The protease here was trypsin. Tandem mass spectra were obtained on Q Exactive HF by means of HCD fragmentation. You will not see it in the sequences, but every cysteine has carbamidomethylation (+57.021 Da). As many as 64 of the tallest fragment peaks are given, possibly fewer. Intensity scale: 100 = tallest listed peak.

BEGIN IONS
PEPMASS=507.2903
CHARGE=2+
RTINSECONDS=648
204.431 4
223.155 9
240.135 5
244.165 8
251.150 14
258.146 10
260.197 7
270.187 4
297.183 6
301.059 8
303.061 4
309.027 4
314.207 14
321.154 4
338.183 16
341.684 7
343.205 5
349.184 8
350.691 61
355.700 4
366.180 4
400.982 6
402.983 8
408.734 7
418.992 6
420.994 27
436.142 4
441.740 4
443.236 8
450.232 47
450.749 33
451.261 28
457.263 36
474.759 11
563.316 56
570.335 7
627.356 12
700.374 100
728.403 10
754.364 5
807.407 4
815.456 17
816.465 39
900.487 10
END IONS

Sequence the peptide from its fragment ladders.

The uncharged mass of the precursor at m/z 507.2903 (2+) is 1012.566 Da.

y series | from C-terminus | start H2O + H+ (19.018):
y 349.184: +330.166 = a gap that this step does not resolve
y 450.232: +101.048 = T
y 563.316: +113.084 = L/I
y 700.374: +137.058 = H
y 900.487: +200.113 = a gap (could be L/I + S, or T + V, in either order)
MH+ - last y ion: 113.09 = L/I

Starting from a proton (1.007), the b series reads from the N-terminus:
b 314.207: +313.200 = a gap that this step does not resolve
b 451.261: +137.054 = H

Combined: L<200.113>HLT<330.166>. These steps give only the mass of each gap. Any L could be I.

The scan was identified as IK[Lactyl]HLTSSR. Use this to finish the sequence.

200.113 Da is K[Lactyl], whose residues add up to 200.116.
330.166 Da is SSR, whose residues add up to 330.165.
Whole peptide: calculated 1012.567 Da, measured 1012.566.

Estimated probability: 0.90
Peak annotations: 223.155 [int. HL-CO]; 251.150 [int. HL]; 297.183 [b2-NH3]; 314.207 [b2]; 338.183 [int. K[Lactyl]H]; 341.684 [y6-H2O²⁺]; 349.184 [y3]; 350.691 [y6²⁺]; 441.740 [y7-H2O²⁺]; 450.232 [y4]; 450.749 [y7²⁺]; 451.261 [b3]; 563.316 [y5]; 700.374 [y6]; 900.487 [y7]